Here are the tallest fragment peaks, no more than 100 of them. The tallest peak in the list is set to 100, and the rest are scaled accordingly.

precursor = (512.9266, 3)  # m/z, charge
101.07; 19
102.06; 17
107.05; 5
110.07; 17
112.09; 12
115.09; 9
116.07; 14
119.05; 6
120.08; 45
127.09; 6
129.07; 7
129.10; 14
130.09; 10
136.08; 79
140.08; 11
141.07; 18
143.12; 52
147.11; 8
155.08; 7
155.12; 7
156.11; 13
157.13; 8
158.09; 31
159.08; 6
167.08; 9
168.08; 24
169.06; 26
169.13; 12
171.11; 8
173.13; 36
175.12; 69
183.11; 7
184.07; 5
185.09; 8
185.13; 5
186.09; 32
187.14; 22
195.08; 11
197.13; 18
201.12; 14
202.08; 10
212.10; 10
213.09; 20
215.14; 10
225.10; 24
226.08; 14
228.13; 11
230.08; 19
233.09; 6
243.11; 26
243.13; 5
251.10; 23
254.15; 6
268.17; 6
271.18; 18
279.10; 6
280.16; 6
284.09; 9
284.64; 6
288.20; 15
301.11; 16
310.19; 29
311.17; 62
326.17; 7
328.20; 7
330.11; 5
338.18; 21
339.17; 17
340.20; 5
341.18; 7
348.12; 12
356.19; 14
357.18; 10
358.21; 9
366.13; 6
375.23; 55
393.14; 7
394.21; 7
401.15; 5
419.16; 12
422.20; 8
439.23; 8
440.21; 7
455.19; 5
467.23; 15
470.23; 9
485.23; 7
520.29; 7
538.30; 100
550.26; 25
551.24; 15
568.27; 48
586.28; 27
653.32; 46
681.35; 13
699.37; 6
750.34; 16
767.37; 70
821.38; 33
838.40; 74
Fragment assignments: 175.12 y1 +R, 288.20 y2 +L, 375.23 y3 +S, 538.30 y4 +Y, 653.32 y5 +D, 767.37 y6 +N, 838.40 y7 +A, 186.09 b2 +QG, 243.11 b3 +G, 356.19 b4 +I, 485.23 b5 +E, 586.28 b6 +T, 699.37 b7 +I, 271.18 y2-NH3, 358.21 y3-NH3, 520.29 y4-H2O, 750.34 y6-NH3, 821.38 y7-NH3, 168.08 b2-H2O, 169.06 b2-NH3, 225.10 b3-H2O, 226.08 b3-NH3, 338.18 b4-H2O, 339.17 b4-NH3, 467.23 b5-H2O, 568.27 b6-H2O, 681.35 b7-H2O, 101.07 a1, 158.09 a2, 328.20 a4, 143.12 int GI-CO, 157.13 int IA-CO, 171.11 int GI, 173.13 int SL-CO, 183.11 int SL-H2O, 185.13 int IA, 187.14 int TI-CO, 197.13 int TI-H2O, 201.12 int SL, 202.08 int ND-CO, 215.14 int TI, 228.13 int GGI, 230.08 int ND, 233.09 int YS-H2O, 243.13 int IE, 251.10 int YS, 279.10 int DY, 301.11 int AND, 348.12 int DYS-H2O, 357.18 int GGIE, 366.13 int DYS, 393.14 int NDY, 102.06 immonium E, 112.09 immonium R-NH3, 136.08 immonium Y
Top hit: QGGIETIANDYSLR
Reliability: very high
Other contenders: none in contention
Mods: none
Elemental formula: C65H105N19O24
Calculated monoisotopic mass: 1535.7580 Da
Error: -0.0 ppm
Matched intensity: 71%
Protein match: BMA-HSP-110 (bma-hsp-110, A0A0K0IYH1)

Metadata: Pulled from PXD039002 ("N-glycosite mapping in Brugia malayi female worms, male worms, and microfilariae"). Species: Brugia malayi. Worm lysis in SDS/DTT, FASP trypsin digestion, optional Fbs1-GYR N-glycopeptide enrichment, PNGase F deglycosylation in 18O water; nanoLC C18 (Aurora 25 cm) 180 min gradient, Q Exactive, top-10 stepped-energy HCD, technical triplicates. Recorded for this sample: material: microfilariae; time: microfilariae; treatment: PNGase F deglycosylation in 18O water; extract: total tryptic peptides (no enrichment). The proteins underwent trypsin digestion. Recorded with HCD fragmentation (instrument: Q Exactive).